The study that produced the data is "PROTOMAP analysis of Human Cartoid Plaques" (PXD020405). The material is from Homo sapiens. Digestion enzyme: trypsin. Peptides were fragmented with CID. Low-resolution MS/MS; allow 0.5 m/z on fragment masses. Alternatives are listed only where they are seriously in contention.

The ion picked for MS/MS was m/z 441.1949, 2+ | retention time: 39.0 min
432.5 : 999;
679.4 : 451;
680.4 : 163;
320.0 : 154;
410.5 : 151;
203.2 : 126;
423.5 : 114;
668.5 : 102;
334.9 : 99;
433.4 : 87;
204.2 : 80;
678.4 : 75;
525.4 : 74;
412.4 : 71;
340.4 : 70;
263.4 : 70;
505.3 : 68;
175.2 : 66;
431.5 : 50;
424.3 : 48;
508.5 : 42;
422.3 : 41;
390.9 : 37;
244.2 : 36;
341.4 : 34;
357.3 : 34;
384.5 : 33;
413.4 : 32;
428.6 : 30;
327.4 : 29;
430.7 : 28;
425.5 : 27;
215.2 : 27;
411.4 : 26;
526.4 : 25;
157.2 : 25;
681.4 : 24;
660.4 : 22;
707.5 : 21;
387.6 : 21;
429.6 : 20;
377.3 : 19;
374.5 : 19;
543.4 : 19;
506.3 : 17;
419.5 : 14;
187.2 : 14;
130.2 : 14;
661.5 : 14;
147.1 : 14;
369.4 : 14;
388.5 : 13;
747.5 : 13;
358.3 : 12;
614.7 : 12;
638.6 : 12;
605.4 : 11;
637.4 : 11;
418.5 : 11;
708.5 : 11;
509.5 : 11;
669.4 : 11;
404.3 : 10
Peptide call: TTC(pam)WDGK (probable)
PTMs: propionamide on C3
Formula: C37H56N10O13S
Monoisotopic mass: 880.3749 Da
Mass error: +0.4 ppm
Share of listed intensity explained: 51%
Precursor neutral mass: 880.375 Da
Order not shown by the fragments: W4-D5, G6-K7
Fragment matches:
432.5 : 999 precursor-H2O 2+;
679.4 : 451 y5;
680.4 : 163 y5 M+1;
320.0 : 154 none;
410.5 : 151 none;
203.2 : 126 b2;
423.5 : 114 none;
668.5 : 102 none;
334.9 : 99 none;
433.4 : 87 none;
204.2 : 80 y2;
678.4 : 75 b5;
525.4 : 74 none;
412.4 : 71 none;
340.4 : 70 none;
263.4 : 70 none;
505.3 : 68 y4;
175.2 : 66 a2;
431.5 : 50 none;
424.3 : 48 none;
508.5 : 42 none;
422.3 : 41 none;
390.9 : 37 none;
244.2 : 36 none;
341.4 : 34 none;
357.3 : 34 none;
384.5 : 33 none;
413.4 : 32 none;
428.6 : 30 none;
327.4 : 29 none;
430.7 : 28 none;
425.5 : 27 none;
215.2 : 27 none;
411.4 : 26 none;
526.4 : 25 none;
157.2 : 25 none;
681.4 : 24 none;
660.4 : 22 b5-H2O;
707.5 : 21 none;
387.6 : 21 none;
429.6 : 20 none;
377.3 : 19 none;
374.5 : 19 none;
543.4 : 19 none;
506.3 : 17 y4 M+1;
419.5 : 14 none;
187.2 : 14 none;
130.2 : 14 none;
661.5 : 14 none;
147.1 : 14 none;
369.4 : 14 none;
388.5 : 13 none;
747.5 : 13 none;
358.3 : 12 none;
614.7 : 12 none;
638.6 : 12 none;
605.4 : 11 none;
637.4 : 11 none;
418.5 : 11 none;
708.5 : 11 none;
509.5 : 11 none;
669.4 : 11 none;
404.3 : 10 none